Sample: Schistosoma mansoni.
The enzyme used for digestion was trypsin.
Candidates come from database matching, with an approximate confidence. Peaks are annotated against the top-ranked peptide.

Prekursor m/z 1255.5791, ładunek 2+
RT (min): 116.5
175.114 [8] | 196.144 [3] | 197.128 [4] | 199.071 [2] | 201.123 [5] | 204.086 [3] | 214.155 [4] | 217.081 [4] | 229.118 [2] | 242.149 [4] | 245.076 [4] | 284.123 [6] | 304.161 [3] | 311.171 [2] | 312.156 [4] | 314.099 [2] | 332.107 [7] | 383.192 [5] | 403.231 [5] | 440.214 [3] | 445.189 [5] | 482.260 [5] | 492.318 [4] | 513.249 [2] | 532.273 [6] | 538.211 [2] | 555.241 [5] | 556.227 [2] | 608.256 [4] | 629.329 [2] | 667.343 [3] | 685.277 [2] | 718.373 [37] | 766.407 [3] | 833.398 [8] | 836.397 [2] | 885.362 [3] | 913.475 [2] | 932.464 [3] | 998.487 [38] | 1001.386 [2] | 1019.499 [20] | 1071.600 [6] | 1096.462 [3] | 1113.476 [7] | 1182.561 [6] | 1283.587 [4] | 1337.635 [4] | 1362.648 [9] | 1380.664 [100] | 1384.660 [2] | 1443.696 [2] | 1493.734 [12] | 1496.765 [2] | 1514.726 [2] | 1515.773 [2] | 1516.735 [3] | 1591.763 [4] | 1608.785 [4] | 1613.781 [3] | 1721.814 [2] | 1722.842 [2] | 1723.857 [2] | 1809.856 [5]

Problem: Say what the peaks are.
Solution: 304.161 y2 | 403.231 y3 | 532.273 y4 | 718.373 y6 | 833.398 y7 | 932.464 y8 | 1019.499 y9 | 1182.561 y10 | 1380.664 y12 | 1493.734 y13 | 1721.814 y15 | 242.149 b2 | 1362.648 y12-H2O | 311.171 b3-H2O | 312.156 b3-NH3 | 440.214 b4-H2O | 555.241 b5-H2O | 556.227 b5-NH3 | 885.362 b8-H2O | 1113.476 b10-NH3 | 214.155 a2 | 199.071 int SE-H2O | 201.123 int LS | 217.081 int SE | 229.118 int VE | 245.076 int ED | 314.099 int SED-H2O | 332.107 int SED | 445.189 int LSED

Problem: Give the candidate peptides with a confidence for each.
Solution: QLSEDESNNLPTYSVDSVEVER [firm, 99%]

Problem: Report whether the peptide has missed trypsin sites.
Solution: None present.

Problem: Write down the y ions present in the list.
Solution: y2, y3, y4, y6, y7, y8, y9, y10, y12, y13 and y15.

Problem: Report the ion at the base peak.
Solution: Identity of m/z 1380.664: y12 - the last 12 residues (PTYSVDSVEVER), charge 1+.